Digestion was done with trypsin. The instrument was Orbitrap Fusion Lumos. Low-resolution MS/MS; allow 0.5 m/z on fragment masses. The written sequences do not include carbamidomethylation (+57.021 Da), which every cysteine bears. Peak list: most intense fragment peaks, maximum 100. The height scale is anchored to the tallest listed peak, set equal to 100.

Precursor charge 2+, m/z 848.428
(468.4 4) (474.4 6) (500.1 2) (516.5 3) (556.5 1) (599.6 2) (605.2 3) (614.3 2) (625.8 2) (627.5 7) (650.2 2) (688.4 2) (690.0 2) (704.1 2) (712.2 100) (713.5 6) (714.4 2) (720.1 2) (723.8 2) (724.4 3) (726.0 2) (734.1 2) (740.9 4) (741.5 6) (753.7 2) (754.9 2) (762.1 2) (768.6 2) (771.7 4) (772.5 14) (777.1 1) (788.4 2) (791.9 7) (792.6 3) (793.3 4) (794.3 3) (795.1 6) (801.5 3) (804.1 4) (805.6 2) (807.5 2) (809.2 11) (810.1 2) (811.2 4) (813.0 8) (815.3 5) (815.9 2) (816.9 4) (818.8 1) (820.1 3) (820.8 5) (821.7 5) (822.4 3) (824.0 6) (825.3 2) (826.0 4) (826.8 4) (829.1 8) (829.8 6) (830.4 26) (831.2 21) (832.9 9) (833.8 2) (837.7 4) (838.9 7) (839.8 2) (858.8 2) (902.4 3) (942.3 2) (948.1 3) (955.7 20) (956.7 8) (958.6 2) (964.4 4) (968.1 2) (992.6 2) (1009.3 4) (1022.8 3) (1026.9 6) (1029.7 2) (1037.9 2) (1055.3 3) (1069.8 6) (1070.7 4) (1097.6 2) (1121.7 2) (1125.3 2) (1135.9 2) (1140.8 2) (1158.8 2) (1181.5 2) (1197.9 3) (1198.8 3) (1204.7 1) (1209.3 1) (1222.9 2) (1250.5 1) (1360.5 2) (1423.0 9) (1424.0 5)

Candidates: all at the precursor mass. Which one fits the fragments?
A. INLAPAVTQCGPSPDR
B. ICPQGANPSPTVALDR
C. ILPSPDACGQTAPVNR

Answer: B

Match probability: 0.99
Matched peaks:
y4 474.4
b6 627.5
y14^2 712.2
a7 713.5
b7-17 724.4
b7 741.5
y7 771.7
y9 955.7
y9 iso1 956.7
y10 1069.8
y10 iso1 1070.7
b12 1222.9
y14 1423.0
y14 iso1 1424.0